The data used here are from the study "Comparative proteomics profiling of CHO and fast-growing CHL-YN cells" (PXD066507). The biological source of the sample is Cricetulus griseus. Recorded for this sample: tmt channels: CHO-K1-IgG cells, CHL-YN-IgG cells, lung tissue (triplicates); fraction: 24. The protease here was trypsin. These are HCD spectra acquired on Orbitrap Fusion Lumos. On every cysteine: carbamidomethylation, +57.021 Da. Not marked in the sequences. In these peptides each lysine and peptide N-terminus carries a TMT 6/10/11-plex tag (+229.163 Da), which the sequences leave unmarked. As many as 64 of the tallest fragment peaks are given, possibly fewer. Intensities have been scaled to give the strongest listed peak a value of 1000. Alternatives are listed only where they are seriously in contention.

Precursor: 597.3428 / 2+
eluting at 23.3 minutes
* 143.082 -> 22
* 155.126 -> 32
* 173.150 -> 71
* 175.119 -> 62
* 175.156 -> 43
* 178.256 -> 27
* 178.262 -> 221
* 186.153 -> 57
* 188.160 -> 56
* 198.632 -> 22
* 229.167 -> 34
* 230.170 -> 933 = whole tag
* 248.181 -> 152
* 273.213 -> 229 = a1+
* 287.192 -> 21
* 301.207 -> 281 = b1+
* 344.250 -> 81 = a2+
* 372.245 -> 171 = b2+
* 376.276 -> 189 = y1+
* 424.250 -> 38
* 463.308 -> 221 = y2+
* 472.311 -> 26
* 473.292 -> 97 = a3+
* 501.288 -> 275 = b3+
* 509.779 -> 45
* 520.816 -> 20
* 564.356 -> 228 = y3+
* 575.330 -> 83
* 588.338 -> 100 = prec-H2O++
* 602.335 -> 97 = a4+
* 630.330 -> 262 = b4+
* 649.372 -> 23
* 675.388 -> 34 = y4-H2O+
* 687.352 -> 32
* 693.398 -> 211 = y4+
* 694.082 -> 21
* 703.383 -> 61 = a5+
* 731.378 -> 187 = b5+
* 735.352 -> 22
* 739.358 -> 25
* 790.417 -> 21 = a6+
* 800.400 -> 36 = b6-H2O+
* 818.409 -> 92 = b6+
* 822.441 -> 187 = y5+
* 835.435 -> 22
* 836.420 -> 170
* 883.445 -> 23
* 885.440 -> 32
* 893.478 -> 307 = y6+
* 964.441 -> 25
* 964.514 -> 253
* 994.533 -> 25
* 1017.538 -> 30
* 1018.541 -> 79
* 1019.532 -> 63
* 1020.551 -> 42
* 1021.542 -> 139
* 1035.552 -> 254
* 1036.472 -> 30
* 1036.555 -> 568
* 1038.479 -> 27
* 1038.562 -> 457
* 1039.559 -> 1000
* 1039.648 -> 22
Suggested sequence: AAEETSK - 0.99
Mods: only the fixed ones; Molecular formula: C45[13C]8H90N10[15N]2O18; Theoretical neutral mass: 1192.6705 Da; Precursor error: +0.4 ppm; Share of listed intensity explained: 49%; Bonds covered: 6 of 6; Residues whose order the peaks leave open: none